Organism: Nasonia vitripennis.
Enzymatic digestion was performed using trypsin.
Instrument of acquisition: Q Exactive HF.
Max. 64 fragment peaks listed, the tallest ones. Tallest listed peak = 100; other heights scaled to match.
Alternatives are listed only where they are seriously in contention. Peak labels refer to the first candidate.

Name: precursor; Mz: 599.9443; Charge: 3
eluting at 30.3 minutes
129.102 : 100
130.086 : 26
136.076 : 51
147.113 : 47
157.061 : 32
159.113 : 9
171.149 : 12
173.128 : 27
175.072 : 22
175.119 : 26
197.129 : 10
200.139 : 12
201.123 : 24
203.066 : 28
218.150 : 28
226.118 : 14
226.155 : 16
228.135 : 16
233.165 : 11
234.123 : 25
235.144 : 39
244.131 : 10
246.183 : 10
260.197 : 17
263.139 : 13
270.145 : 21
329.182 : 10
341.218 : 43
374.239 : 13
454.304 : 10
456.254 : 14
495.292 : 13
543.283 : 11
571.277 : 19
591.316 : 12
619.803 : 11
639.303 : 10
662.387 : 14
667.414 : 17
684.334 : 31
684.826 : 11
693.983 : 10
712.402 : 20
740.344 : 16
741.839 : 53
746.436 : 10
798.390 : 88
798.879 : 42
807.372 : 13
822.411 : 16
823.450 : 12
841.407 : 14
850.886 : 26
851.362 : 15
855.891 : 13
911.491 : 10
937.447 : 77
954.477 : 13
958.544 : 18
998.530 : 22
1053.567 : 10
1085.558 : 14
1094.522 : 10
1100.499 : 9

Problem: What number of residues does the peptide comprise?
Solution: Residues: 15.

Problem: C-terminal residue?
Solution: Lysine (K)

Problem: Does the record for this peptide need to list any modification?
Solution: No modification to report.

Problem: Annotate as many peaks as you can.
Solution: 147.11: y1 +K, 218.15: y2 +A, 639.30: y5 +YEE, 740.34: y6 +T, 619.80: y10 2+, 741.84: y12 2+ +DE, 855.89: y14 2+ +DL, 203.07: b2 +SD, 129.10: y1-H2O, 130.09: y1-NH3, 200.14: y2-H2O, 201.12: y2-NH3, 329.18: y3-H2O, 175.07: a2, 136.08: imm. Y

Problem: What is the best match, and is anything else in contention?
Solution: SDLDEQRDVTYEEAK, very high, 99%

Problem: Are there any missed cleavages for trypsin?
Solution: Yes: after R7 (1 in all).